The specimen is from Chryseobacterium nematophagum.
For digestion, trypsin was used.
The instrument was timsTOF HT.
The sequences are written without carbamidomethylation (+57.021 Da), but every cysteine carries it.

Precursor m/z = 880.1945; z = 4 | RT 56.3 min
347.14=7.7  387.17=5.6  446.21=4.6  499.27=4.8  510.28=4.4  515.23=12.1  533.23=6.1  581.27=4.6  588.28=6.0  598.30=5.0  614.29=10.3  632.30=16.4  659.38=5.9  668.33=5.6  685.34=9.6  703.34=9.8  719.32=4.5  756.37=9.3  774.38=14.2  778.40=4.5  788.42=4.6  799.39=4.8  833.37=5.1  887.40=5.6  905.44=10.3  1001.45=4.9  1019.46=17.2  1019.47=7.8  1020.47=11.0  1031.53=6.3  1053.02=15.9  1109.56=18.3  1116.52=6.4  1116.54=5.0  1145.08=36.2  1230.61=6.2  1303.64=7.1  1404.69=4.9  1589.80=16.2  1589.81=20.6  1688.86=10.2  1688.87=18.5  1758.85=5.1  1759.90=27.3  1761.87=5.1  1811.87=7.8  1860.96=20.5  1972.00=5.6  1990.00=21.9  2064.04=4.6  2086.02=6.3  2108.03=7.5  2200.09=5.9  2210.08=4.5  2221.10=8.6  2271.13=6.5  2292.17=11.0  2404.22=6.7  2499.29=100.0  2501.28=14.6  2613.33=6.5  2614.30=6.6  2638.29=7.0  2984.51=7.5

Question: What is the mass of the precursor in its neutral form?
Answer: 3516.749 Da. Working: subtract the proton mass 1.00728 from the m/z, then multiply by 4.

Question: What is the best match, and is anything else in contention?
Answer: SVSMQVAAMNPIALDETAVSQETIDKELEIER (near certain)

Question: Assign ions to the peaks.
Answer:
m/z 659.38: y5
m/z 788.42: y6
m/z 1031.53: y8
m/z 1589.80: y13
m/z 1688.87: y14
m/z 1759.90: y15
m/z 1860.96: y16
m/z 1990.00: y17
m/z 1053.02: y18(2+)
m/z 1109.56: y19(2+)
m/z 1145.08: y20(2+)
m/z 2499.29: y22
m/z 2613.33: y23
m/z 533.23: b5
m/z 632.30: b6
m/z 703.34: b7
m/z 774.38: b8
m/z 1019.47: b10
m/z 1116.52: b11
m/z 1758.85: b17
m/z 1972.00: y17-H2O
m/z 2200.09: y19-H2O
m/z 2271.13: y20-H2O
m/z 387.17: b4-H2O
m/z 515.23: b5-H2O
m/z 614.29: b6-H2O
m/z 685.34: b7-H2O
m/z 756.37: b8-H2O
m/z 887.40: b9-H2O
m/z 1001.45: b10-H2O
m/z 1811.87: b18-H2O
m/z 347.14: internal-SMQ
m/z 446.21: internal-VSMQ

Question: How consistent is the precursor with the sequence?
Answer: Using the theoretical m/z of 880.1905, one obtains an error of +4.6 ppm.

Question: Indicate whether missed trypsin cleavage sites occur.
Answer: Missed sites: 1, after K26.

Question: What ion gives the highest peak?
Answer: The identity of the m/z 2499.29 peak is y22: the last 22 residues (PIALDETAVSQETIDKELEIER), charge 1+.

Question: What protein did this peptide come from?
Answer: Elongation factor Ts (tsf, A0A3M7L7Q4), residues 178 to 209.